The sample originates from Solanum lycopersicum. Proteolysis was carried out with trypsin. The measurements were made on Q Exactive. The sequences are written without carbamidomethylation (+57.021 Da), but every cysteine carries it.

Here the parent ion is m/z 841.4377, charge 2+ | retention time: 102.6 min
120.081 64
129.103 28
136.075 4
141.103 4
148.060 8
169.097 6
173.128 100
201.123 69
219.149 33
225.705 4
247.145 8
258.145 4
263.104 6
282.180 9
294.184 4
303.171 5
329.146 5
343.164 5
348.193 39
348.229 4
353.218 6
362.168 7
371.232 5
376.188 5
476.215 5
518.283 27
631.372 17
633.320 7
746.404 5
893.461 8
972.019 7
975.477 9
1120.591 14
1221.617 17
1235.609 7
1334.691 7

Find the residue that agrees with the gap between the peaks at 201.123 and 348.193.
A difference of 147.070 is observed; it matches phenylalanine (F), residue mass 147.068.

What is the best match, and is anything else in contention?
1) TVFVDNIDFLKELE [99%]

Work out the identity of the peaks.
173.128: a2 | 201.123: b2 | 120.081: Imm-F | 348.193: b3 | 219.149: internal VF-CO | 518.283: y4 | 631.372: y5 | 1120.591: y9 | 148.060: y1 | 893.461: y7 | 247.145: internal VF | 1235.609: y10 | 1334.691: y11 | 353.218: internal LKE-H2O | 263.104: internal DF | 343.164: internal DNI | 376.188: internal IDF | 329.146: internal VDN | 371.232: internal LKE | 476.215: internal FVDN | 258.145: internal KE

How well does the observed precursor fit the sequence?
The computed m/z is 841.4378; the error is therefore -0.1 ppm.

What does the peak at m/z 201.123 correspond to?
The signal at m/z 201.123 corresponds to b2, namely the first 2 residues (TV), charge 1+.